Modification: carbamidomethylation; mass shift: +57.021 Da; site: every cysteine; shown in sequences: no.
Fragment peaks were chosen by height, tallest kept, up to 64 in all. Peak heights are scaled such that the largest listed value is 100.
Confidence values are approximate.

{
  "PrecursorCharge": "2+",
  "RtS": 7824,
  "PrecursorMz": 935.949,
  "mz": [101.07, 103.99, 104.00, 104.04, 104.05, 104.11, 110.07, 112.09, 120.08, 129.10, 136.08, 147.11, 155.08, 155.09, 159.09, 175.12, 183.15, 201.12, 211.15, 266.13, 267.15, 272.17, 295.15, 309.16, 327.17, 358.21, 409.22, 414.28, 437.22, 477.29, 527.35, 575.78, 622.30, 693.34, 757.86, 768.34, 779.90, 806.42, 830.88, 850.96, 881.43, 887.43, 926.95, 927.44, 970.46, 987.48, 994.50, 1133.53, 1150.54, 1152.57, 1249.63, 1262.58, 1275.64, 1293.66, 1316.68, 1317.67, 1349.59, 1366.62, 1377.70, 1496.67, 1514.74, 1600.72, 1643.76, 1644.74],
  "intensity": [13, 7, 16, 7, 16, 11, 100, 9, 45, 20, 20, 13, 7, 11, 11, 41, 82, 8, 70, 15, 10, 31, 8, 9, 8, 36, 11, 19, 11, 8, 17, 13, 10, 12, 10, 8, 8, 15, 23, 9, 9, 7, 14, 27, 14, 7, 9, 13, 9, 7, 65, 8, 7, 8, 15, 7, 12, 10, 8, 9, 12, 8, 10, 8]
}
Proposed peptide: PIFFSEYGCNEVRPR
Confidence in the match: confident
Other contenders: nothing close
PTMs: only the fixed ones
Formula: C84H123N23O24S
Species: Candida albicans
Observed mass: 1869.883 Da
Specificity: one end was not made by the enzyme
Fragment matches: 112.09 imm(R-NH3), 120.08 imm(F), 136.08 imm(Y), 175.12 y1, 183.15 a2, 211.15 b2, 267.15 internal FF-CO, 272.17 y2, 295.15 internal FF, 358.21 b3, 527.35 y4, 575.78 y9^2, 830.88 y13^2, 887.43 y14^2, 926.95 precursor-H2O^2, 927.44 precursor-NH3^2, 970.46 y8-NH3, 987.48 y8, 1133.53 y9-NH3, 1150.54 y9, 1262.58 y10-NH3, 1349.59 y11-NH3, 1366.62 y11, 1496.67 y12-NH3, 1643.76 y13-NH3

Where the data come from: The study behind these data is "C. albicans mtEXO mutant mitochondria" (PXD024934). Sampled organism(s): Candida albicans. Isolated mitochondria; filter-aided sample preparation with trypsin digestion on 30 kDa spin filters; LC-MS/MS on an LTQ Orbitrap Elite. Conditions of this sample: material: isolated mitochondria; extract: FASP trypsin digest. Cleavage enzyme: trypsin. Instrument: LTQ Orbitrap Elite (fragmentation by HCD).